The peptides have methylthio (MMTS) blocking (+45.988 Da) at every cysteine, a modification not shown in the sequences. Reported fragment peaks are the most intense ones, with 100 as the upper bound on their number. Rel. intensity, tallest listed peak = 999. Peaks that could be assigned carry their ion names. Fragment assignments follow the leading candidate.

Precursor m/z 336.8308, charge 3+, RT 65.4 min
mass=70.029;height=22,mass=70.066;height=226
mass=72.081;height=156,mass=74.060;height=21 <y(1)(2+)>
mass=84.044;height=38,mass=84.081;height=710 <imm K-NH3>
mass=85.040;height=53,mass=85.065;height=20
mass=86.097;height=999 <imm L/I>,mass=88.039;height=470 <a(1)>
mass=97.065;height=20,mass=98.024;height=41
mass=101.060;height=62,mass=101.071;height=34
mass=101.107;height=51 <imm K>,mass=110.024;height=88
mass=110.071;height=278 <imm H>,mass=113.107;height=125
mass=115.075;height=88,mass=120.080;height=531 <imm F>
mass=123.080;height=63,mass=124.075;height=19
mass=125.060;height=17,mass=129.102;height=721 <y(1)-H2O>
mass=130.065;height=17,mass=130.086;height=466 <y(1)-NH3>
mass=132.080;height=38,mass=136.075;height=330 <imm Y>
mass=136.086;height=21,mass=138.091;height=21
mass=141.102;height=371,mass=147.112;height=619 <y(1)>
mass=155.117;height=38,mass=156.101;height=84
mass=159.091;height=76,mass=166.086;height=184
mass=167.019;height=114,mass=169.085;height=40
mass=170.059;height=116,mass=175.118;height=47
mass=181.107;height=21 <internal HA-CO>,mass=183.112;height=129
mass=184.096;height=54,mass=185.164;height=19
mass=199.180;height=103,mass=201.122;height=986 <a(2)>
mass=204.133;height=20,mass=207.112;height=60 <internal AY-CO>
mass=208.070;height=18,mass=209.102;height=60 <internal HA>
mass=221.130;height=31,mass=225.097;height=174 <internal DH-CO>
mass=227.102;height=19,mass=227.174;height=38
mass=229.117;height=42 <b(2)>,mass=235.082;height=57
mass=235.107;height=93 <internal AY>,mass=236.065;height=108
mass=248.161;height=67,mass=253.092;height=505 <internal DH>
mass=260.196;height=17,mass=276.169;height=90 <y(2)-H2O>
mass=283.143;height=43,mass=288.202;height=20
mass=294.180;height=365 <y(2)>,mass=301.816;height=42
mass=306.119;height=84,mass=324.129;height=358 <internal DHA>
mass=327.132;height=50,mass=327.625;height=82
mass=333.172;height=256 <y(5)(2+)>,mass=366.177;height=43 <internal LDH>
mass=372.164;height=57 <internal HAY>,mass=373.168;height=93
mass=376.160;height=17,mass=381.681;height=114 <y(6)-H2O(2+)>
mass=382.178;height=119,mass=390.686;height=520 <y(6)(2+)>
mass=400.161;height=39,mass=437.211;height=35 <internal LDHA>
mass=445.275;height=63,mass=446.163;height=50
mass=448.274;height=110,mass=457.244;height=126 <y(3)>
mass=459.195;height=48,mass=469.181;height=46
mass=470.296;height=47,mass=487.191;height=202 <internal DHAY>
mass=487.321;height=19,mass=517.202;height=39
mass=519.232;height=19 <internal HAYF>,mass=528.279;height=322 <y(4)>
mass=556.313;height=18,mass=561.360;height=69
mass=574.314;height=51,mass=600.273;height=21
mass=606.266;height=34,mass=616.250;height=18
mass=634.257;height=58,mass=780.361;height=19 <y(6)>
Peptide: DLDHAYFK
Estimated confidence: almost certain, 99%
Formula: C47H65N11O14
Calculated monoisotopic mass: 1007.4712 Da
Precursor error: -0.7 ppm
Matched intensity: 70%
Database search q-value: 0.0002
Species: Saccharomyces cerevisiae
Measured neutral mass: 1007.471 Da
Residues the ladder does not order: D1-L2

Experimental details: Species of origin: Saccharomyces cerevisiae. Recorded for this sample: material: whole cell lysate, affinity pulldown eluate; medium: YPD; time: mid-exponential phase. Enzymatic digestion was performed using trypsin. Measurements were performed with Q Exactive as the instrument.